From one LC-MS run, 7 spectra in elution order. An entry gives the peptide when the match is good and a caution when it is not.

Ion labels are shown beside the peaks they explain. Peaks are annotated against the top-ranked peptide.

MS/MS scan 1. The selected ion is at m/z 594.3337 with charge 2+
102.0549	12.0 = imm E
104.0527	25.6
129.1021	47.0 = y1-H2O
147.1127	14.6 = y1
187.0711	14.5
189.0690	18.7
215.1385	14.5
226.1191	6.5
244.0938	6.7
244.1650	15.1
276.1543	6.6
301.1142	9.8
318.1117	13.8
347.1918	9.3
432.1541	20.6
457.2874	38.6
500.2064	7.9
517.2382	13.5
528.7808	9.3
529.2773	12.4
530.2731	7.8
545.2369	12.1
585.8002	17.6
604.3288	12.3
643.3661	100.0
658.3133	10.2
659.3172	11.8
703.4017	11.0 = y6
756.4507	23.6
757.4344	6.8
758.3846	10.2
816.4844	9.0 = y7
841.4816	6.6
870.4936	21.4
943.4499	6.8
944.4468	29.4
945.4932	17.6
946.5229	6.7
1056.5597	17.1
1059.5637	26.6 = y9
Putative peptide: KENIDIQSLK
P(correct): 0.85
Probably mixed in: MGENIWGRPK/2 at m/z 594.30, with b2 189.0690, y2 244.1650, b3 318.1117, b4 432.1541, y4 457.2874, b5 545.2369, y5 643.3661, y6 756.4507, y7 870.4936, b8 944.4468, y9 1056.5597

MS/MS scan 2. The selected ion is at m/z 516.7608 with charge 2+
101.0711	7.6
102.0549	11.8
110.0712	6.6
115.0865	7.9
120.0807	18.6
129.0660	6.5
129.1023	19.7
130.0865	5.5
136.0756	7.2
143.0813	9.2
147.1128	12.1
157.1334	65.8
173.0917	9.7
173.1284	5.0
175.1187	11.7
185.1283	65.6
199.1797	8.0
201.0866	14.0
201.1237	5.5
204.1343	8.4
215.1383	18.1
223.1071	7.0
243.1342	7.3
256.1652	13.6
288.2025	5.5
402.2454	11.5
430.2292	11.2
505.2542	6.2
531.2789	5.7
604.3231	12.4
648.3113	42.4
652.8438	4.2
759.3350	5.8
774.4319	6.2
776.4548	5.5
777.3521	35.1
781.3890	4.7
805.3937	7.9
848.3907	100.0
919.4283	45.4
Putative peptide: no reliable match

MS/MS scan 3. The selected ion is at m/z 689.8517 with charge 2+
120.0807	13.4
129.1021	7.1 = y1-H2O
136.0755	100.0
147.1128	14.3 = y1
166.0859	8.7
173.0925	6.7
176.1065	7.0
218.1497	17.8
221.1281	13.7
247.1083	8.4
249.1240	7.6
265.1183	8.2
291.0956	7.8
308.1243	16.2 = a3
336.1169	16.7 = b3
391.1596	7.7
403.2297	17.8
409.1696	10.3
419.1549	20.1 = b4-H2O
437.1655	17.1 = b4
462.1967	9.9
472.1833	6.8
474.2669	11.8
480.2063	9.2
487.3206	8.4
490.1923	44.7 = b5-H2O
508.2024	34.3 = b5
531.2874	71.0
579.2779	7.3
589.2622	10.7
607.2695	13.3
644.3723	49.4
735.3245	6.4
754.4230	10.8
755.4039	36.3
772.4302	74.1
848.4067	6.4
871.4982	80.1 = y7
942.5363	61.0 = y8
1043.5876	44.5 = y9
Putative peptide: M(ox)STTALQRPETK
P(correct): 0.60

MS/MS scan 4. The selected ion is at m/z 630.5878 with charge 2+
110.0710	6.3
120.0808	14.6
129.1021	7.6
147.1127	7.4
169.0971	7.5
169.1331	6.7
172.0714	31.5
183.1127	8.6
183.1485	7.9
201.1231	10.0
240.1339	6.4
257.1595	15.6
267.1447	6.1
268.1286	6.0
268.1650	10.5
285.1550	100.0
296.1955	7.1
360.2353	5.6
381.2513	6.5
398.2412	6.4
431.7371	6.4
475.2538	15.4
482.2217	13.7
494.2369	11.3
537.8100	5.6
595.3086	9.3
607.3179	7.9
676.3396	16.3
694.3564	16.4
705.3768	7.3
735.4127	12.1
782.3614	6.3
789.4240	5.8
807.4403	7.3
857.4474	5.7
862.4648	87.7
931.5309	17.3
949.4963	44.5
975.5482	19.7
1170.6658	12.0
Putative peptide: no confident match
Seems to contain ions of: NGLIPAVIYGDK/2 at m/z 630.35, with y1 147.1127, b2 172.0714, b3 285.1550, b4 398.2412, y4 482.2217, y5 595.3086, y8 862.4648, y9 975.5482

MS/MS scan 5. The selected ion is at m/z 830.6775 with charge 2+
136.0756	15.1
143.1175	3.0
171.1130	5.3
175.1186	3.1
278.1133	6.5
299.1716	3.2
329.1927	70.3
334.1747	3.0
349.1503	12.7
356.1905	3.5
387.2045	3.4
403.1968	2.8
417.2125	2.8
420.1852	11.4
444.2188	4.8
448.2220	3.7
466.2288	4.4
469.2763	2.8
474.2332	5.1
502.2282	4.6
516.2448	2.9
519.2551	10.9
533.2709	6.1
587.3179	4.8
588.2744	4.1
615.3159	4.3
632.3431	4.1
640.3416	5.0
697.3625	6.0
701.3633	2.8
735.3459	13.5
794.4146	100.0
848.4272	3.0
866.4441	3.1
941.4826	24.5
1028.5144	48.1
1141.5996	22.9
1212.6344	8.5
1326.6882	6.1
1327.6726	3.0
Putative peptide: unknown
Seems to contain ions of: VAYNALSFPGPVDPGR/2 at m/z 830.43, with b2 171.1130, y1 175.1186, y3 329.1927, b3 334.1747, y4 444.2188, b4 448.2220, b5 519.2551, b6 632.3431, y6 640.3416, y7 697.3625, y8 794.4146, b8 866.4441, y9 941.4826, y10 1028.5144, y11 1141.5996, y12 1212.6344, y13 1326.6882

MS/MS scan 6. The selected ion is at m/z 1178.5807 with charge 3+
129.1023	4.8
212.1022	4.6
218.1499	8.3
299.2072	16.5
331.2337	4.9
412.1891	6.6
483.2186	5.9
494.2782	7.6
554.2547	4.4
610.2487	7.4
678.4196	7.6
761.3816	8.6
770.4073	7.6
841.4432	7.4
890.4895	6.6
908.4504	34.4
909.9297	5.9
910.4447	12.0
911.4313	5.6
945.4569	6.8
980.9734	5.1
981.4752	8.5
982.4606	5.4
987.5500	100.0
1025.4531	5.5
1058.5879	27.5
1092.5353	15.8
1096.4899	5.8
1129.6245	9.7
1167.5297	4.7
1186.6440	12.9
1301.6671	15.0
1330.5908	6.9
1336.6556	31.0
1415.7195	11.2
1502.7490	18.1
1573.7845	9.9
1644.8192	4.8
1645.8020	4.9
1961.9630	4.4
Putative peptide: no confident match

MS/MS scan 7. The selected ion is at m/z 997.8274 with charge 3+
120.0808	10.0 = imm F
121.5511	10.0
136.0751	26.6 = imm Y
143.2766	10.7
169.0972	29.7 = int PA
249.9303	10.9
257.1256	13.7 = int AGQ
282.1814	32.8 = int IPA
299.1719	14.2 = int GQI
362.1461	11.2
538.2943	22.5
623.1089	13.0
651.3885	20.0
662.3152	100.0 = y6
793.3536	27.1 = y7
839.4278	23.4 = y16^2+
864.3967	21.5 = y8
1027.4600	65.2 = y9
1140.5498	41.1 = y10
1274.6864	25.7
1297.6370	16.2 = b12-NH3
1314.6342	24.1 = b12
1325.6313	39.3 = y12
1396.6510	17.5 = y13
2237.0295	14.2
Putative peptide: ITASSVMNSFYIPALAGQIYAMPGMETK
P(correct): 0.90

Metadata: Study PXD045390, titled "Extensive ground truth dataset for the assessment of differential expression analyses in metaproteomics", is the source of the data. Proteolytic enzyme: trypsin. The instrument in this experiment was Orbitrap Exploris 480; ions were fragmented by HCD.